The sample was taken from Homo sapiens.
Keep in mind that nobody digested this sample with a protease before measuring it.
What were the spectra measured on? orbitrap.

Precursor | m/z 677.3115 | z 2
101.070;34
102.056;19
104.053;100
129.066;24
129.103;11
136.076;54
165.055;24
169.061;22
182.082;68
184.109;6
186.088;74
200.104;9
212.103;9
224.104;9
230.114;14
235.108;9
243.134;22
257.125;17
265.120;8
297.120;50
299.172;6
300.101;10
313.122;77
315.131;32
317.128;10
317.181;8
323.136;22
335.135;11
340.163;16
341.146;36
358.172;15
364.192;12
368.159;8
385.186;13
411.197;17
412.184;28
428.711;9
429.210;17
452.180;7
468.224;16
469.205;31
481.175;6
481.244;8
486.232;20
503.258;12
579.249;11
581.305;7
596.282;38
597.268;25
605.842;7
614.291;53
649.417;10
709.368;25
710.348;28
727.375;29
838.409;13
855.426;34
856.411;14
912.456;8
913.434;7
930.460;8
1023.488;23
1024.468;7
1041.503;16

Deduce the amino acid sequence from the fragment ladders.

Neutral precursor mass: 1352.608 Da, from m/z 677.3115 at charge 2+.

b fragments, read from the N-terminus, starting with one proton (1.007):
b2 230.114: +229.107 = possibly Q + T (order not shown)
b3 358.172: +128.058 = Q
b4 429.210: +71.038 = A
b5 486.232: +57.022 = G
b6 614.291: +128.059 = Q
b7 727.375: +113.084 = L/I
b8 856.411: +129.036 = E
b9 913.434: +57.023 = G
b10 1041.503: +128.069 = Q
What is left from the last b ion to MH+ less water: 294.10 = possibly F + M(+15.99), or M + Y (order not shown)

Partial sequence: [229.107 Da]QAGQLEGQ[294.10 Da]. I and L are not distinguished.

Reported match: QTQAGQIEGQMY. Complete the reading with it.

QT weighs 229.106, for the gap of 229.107.
MY weighs 294.104, for the gap of 294.10.
Peptide mass: 1352.603 Da (calculated).

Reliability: confident, 99%
Fragment ions: 182.082 is y1, 313.122 is y2, 230.114 is b2, 358.172 is b3, 429.210 is b4, 486.232 is b5, 614.291 is b6, 727.375 is b7, 856.411 is b8, 913.434 is b9, 1041.503 is b10, 481.175 is y4-17, 212.103 is b2-18, 340.163 is b3-18, 341.146 is b3-17, 411.197 is b4-18, 412.184 is b4-17, 468.224 is b5-18, 469.205 is b5-17, 596.282 is b6-18, 597.268 is b6-17, 709.368 is b7-18, 710.348 is b7-17, 838.409 is b8-18, 1023.488 is b10-18, 1024.468 is b10-17, 101.070 is a1, 129.066 is int. AG, 186.088 is int. GQ, 200.104 is int. QA, 243.134 is int. IE, 257.125 is int. QAG, 297.120 is int. EGQ-18, 299.172 is int. GQI, 315.131 is int. EGQ, 317.128 is int. GQM, 385.186 is int. QAGQ, 102.056 is immonium E, 104.053 is immonium M, 136.076 is immonium Y